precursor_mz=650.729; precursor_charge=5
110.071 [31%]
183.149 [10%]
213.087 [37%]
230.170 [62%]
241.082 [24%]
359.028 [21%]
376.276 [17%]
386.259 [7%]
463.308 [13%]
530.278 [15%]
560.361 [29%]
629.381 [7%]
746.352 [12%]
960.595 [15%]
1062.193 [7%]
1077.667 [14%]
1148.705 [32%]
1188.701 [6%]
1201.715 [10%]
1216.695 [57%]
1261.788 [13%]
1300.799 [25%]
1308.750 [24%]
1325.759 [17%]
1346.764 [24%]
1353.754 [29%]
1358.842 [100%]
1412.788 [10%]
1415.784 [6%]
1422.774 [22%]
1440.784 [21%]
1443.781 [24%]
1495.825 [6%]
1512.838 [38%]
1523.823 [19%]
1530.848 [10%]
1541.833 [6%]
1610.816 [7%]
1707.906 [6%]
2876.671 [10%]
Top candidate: [TMT6plex]-NADSEIK[TMT6plex]HSTPS[Phospho]PTRYSLS[Phospho]PSK[TMT6plex]
Probability correct: 75%
Competing matches: [TMT6plex]-NADSEIK[TMT6plex]HST[Phospho]PSPTRYSLS[Phospho]PSK[TMT6plex] (10%); [TMT6plex]-NADSEIK[TMT6plex]HSTPS[Phospho]PTRYS[Phospho]LSPSK[TMT6plex] (5%)
The peaks do not settle the modification site.
From protein: E3 SUMO-protein ligase RanBP2 (RANBP2, P49792); Location: 770-791; Measured neutral mass: 3248.609 Da
Marked peaks (top candidate):
H immonium	110.07
whole tag	230.17
y1+	376.28
y2+	463.31
b3+	530.28
y3+	560.36
y4-H3PO4+	629.38
b5+	746.35
a7+	1188.70
b7+	1216.70
a8+	1325.76
y10-H3PO4+	1346.76
b8+	1353.75
a9+	1412.79
b9-H2O+	1422.77
b9+	1440.78
b10-H2O+	1523.82
b10+	1541.83
y12-H3PO4+	1610.82
b12-H3PO4+	1707.91

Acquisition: organism=Homo sapiens. Experimental condition: strain: SPC2 induced pluripotent stem cell line; material: iPSC-derived alveolar epithelial type 2 cells; time: day 113 of differentiation; medium: CK+DCI medium, 3D Matrigel alveolospheres. Digestion was done with trypsin. The spectra were recorded on Q Exactive HF-X. Multiply charged fragments may be listed at their singly charged m/z, since the data were charge-deconvoluted.